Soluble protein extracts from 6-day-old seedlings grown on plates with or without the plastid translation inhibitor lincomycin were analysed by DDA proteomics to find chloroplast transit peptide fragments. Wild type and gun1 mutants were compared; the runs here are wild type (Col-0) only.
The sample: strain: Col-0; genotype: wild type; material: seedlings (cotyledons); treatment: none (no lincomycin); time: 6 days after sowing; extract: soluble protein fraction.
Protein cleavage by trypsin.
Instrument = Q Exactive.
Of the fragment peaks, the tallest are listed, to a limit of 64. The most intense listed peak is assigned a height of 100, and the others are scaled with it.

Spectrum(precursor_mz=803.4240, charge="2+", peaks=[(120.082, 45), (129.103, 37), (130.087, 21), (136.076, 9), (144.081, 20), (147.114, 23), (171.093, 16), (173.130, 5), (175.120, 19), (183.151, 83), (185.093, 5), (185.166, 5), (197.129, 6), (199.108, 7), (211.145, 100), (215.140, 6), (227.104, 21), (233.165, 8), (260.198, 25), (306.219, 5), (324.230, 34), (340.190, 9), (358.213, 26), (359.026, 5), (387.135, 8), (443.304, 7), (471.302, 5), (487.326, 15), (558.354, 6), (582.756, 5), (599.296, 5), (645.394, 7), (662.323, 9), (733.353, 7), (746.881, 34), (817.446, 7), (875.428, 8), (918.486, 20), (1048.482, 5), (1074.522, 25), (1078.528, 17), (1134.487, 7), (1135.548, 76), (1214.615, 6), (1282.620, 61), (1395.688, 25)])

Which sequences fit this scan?
LPLFGC[Carbamidomethyl]TD[Carbamidomethyl]SAQVLK - very likely, 90%

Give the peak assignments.
immonium F 120.08, y1-H2O 129.10, y1-NH3 130.09, y1 147.11, a2 183.15, b2 211.15, y2 260.20, b3-H2O 306.22, b3 324.23, internal PLF 358.21, a4 443.30, b4 471.30, y4 487.33, y6 645.39, y13++ 746.88, y7 817.45, y8 918.49, b9 1048.48, y9 1078.53, y10 1135.55, y11 1282.62, y12 1395.69

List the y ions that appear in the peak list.
y1, y2, y4, y6, y7, y8, y9, y10, y11, y12 and y13.